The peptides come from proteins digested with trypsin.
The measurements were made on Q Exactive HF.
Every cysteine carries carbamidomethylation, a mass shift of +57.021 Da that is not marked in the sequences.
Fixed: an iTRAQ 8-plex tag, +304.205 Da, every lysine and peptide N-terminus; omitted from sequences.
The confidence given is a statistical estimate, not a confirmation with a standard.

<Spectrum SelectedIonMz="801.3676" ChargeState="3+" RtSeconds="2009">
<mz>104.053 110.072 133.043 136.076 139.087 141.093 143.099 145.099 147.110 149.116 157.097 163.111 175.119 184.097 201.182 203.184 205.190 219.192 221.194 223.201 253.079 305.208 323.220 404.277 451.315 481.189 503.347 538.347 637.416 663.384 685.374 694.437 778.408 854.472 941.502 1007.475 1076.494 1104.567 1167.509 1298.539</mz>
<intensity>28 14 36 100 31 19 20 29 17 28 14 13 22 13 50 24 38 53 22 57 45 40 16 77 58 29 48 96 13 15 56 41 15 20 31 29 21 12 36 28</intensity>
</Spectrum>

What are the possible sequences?
VVCDGGDCMYSCGVSK (0.99)

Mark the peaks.
104.053: imm. M
133.043: imm. C(cam)
136.076: imm. Y
157.097: int(GV)
404.277: b1
451.315: y1
503.347: b2
538.347: y2
637.416: y3
663.384: b3
694.437: y4
778.408: b4
854.472: y5
941.502: y6
1007.475: b7
1104.567: y7
1167.509: b8
1298.539: b9

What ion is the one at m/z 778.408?
The peak at m/z 778.408 belongs to b4, i.e. the first 4 residues (VVCD), charge 1+.

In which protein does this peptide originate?
Uncharacterized protein (C7M84_004030, A0A3R7SVL9), residues 387 to 402.

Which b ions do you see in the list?
b1, b2, b3, b4, b7, b8 and b9.